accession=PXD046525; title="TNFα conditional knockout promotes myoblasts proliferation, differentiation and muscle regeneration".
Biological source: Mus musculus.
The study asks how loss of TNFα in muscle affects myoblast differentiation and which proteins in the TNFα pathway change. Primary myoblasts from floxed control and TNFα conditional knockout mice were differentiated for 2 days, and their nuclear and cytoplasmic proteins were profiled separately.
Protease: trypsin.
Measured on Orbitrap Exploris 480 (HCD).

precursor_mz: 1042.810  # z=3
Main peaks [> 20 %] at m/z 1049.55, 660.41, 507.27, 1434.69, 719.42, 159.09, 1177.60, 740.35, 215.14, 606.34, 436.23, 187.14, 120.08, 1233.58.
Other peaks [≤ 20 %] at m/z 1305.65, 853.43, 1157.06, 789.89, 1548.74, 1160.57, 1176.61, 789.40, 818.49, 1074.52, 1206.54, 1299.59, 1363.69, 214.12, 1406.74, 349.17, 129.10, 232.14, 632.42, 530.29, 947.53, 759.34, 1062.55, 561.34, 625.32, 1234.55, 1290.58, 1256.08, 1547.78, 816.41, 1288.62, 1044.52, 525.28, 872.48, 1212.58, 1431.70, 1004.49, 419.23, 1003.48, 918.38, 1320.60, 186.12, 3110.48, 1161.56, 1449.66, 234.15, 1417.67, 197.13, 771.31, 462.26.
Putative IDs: {"TIVDTPGFGDAVDNSNC(cam)WQPVIDYIDSK": 0.90}
Share of listed intensity explained: 40% | Backbone bonds with an ion: 14 of 27
Matched peaks: 120.08 immonium F, 129.10 y1-H2O+, 159.09 immonium W, 187.14 a2+, 197.13 b2-H2O+, 215.14 b2+, 234.15 y2+, 349.17 y3+, 462.26 y4+, 525.28 y9++, 530.29 b5+, 625.32 y5+, 740.35 y6+, 853.43 y7+, 1003.48 b10+, 1004.49 b10+ M+1, 1049.55 y9+, 1074.52 b11+, 1160.57 y10-NH3+, 1177.60 y10+, 1288.62 b13+, 1290.58 y23-NH3++, 1363.69 y11+